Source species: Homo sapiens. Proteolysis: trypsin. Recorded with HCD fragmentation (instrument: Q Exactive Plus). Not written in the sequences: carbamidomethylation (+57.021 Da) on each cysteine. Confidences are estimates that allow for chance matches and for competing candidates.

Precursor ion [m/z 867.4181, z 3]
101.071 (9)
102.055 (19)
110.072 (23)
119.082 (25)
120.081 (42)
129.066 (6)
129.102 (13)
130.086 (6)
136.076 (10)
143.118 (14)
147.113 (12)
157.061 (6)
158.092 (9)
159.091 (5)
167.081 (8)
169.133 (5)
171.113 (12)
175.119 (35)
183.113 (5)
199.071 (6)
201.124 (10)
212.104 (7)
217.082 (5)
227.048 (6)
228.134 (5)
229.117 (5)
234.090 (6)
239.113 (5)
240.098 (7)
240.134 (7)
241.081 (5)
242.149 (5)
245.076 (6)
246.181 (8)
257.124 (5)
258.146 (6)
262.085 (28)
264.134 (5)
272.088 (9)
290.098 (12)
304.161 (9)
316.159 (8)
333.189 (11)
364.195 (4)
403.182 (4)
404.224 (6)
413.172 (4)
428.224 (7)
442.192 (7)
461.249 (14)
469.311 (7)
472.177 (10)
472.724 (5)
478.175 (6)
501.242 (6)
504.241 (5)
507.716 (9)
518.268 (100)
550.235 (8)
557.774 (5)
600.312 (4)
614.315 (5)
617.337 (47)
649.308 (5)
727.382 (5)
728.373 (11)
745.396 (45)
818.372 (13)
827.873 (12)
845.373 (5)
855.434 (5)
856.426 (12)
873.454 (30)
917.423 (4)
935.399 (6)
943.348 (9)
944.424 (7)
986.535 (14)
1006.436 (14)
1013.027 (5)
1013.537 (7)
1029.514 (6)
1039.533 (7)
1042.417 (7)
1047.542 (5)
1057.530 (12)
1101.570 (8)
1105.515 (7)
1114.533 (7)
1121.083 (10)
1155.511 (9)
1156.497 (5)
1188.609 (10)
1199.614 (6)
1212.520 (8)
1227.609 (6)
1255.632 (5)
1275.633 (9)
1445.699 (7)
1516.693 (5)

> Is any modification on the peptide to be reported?
Yes. Modification list: phosphorylation on S4.

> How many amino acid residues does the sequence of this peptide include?
24 residues in total.

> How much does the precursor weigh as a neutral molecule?
Computed: 2599.232 Da. Method: (m/z − 1.00728) × 3.

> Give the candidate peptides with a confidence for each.
TCFS(ph)PNRVIGLSSDLQQVGGASAR
Conf.: very high

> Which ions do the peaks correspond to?
immonium Q at 101.071, immonium F at 120.081, int(GA) at 129.066, int(IG-CO) at 143.118, y1-NH3 at 158.092, int(IG) at 171.113, y1 at 175.119, int(LS-H2O) at 183.113, int(LS) at 201.124, int(PN) at 212.104, int(QV) at 228.134, int(DL) at 229.117, a2 at 234.090, int(GLS-H2O) at 240.134, int(LQ) at 242.149, int(QQ) at 257.124, int(GLS) at 258.146, b2 at 262.085, int(SSD-H2O) at 272.088, int(SSD) at 290.098, y3-NH3 at 316.159, y3 at 333.189, y8-H2O²⁺ at 364.195, int(LSSD) at 403.182, y4 at 404.224, y9-H2O²⁺ at 428.224, y5 at 461.249, b7²⁺ at 472.177, b8-H3PO4²⁺ at 472.724, b4-H3PO4 at 478.175, y6-NH3 at 501.242, y6 at 518.268, b10-H3PO4²⁺ at 557.774, y7-NH3 at 600.312, b11-H3PO4²⁺ at 614.315, y7 at 617.337, y8-H2O at 727.382, y8-NH3 at 728.373, y8 at 745.396, b7-H3PO4 at 845.373, y9-H2O at 855.434, y9-NH3 at 856.426, y9 at 873.454, b7 at 943.348, y10 at 986.535, b8 at 1042.417, y21-H3PO4²⁺ at 1047.542, b9-H3PO4 at 1057.530, y11 at 1101.570, b10-H3PO4 at 1114.533, y22-H3PO4²⁺ at 1121.083, b9 at 1155.511, y12 at 1188.609, b10 at 1212.520, y13 at 1275.633

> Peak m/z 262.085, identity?
The peak at m/z 262.085 comes from b2, that is, the first 2 residues (TC), charge 1+.

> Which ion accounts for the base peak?
The peak at m/z 518.268 belongs to y6, i.e. the last 6 residues (GGASAR), charge 1+.